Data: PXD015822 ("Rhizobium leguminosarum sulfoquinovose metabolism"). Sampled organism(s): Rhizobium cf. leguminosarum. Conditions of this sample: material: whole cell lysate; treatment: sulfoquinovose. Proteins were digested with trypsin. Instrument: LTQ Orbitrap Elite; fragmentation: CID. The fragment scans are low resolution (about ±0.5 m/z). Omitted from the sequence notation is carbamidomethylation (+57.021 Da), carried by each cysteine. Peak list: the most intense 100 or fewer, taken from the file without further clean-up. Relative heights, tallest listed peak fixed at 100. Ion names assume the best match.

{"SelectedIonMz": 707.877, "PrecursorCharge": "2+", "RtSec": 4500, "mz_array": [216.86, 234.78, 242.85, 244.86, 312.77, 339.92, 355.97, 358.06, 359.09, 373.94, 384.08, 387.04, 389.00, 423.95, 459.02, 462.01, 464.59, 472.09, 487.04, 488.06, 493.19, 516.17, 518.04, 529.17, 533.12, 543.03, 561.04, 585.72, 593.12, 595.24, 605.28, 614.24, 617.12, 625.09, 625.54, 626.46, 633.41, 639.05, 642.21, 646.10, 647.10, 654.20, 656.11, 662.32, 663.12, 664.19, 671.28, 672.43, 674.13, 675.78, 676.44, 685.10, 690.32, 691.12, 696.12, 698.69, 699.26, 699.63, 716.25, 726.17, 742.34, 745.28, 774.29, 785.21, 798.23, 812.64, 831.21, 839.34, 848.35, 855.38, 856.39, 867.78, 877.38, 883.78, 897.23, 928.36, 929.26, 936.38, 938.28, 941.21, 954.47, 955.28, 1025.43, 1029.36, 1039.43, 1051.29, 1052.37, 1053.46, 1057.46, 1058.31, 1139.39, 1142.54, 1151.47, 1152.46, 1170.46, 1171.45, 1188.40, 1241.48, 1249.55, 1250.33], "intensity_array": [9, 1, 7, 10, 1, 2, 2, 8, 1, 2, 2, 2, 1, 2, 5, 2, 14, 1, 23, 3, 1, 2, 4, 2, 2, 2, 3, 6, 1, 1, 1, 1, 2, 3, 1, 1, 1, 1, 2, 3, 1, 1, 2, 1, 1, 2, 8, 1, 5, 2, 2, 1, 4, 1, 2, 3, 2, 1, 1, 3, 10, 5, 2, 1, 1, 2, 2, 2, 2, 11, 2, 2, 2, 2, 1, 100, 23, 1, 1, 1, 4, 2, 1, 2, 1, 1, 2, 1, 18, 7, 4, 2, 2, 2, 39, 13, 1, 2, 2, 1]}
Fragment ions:
518.04 y(4)
928.36 y(8)
464.59 y(8) 2+
1057.46 y(9) +E
529.17 y(9) 2+
1170.46 y(10) +L
585.72 y(10) 2+
244.86 b(2) +MI
358.06 b(3) +L
487.04 b(4) +E
1139.39 b(10)
216.86 a(2)
459.02 a(4)
671.28 a(6)
698.69 precursor-H2O 2+
359.09 b(3) isotope
488.06 b(4) isotope
929.26 y(8) isotope
1058.31 y(9) isotope
1171.45 y(10) isotope
First choice: MILEPDVVEIEK
Confidence: 99%
Formula: C63H107N13O21S; Matched intensity: 65%; Neutral mass: 1413.739 Da